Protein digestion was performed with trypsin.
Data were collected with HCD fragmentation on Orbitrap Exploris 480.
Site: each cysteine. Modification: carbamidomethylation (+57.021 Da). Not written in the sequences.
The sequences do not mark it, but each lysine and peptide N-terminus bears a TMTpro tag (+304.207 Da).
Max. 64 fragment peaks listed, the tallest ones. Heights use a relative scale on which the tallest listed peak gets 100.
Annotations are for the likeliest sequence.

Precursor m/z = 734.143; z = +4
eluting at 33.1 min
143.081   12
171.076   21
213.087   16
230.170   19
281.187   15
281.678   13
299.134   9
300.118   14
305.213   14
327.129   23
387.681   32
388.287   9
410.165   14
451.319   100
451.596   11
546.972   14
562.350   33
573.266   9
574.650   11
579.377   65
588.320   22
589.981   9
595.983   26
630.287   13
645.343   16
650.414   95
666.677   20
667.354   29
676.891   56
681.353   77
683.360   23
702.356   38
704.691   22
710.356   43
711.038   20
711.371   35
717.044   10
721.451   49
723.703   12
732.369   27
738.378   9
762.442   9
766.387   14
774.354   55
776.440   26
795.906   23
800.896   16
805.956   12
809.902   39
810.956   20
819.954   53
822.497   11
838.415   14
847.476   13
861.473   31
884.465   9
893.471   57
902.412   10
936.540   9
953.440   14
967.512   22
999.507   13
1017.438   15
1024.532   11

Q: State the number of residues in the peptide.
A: 18 residues in total.

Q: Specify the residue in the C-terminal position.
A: That is lysine (K).

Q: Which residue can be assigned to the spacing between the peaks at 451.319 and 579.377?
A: That is a gap of 128.058, so it matches glutamine (Q) (residue mass 128.059).

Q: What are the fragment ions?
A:
- 143.081: internal-AA
- 213.087: internal-PD
- 281.678: y2-NH3 2+
- 305.213: whole tag
- 327.129: internal-PDN
- 451.319: y1
- 451.596: b6 3+
- 546.972: b9 3+
- 562.350: y2-NH3
- 579.377: y2
- 595.983: b10 3+
- 650.414: y3
- 666.677: b12 3+
- 676.891: b6 2+
- 704.691: b13 3+
- 721.451: y4
- 738.378: b14 3+
- 776.440: b8 2+
- 810.956: b9-H2O 2+
- 819.954: b9 2+
- 822.497: y5
- 884.465: b10-H2O 2+
- 893.471: b10 2+
- 936.540: y6
- 999.507: b12 2+

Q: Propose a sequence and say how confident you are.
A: KERNTDQASM(+15.99)PDNTAAQK
Estimated probability: 99%